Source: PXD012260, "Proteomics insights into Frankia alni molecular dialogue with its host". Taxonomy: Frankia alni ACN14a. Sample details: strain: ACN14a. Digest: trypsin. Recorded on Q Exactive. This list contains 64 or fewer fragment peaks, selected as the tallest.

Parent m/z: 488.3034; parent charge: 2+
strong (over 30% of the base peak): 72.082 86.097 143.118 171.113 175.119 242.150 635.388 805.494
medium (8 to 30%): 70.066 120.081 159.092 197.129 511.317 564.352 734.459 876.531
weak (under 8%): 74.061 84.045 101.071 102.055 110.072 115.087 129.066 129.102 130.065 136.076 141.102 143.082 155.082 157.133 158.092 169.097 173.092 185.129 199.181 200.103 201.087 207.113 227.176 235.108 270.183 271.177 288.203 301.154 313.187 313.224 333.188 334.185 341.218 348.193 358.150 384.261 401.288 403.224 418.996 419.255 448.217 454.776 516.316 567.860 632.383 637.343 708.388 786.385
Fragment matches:
175.119	y1 +R
288.203	y2 +L
401.288	y3 +L
564.352	y4 +Y
635.388	y5 +A
734.459	y6 +V
805.494	y7 +A
876.531	y8 +A
171.113	b2 +VA
242.150	b3 +A
341.218	b4 +V
158.092	y1-NH3
271.177	y2-NH3
384.261	y3-NH3
143.118	a2
313.224	a4
115.087	internal-AA-CO
143.082	internal-AA
199.181	internal-LL-CO
207.113	internal-AY-CO
227.176	internal-LL
235.108	internal-AY
313.187	internal-AAVA
348.193	internal-AYL
72.082	immonium V
86.097	immonium L/I
136.076	immonium Y
Assignment: VAAVAYLLR, probability 0.99
PTMs: none; Chemical formula: C46H78N12O11; Monoisotopic mass: 974.5913 Da; Bonds covered: 8 of 8; Observed mass: 974.592 Da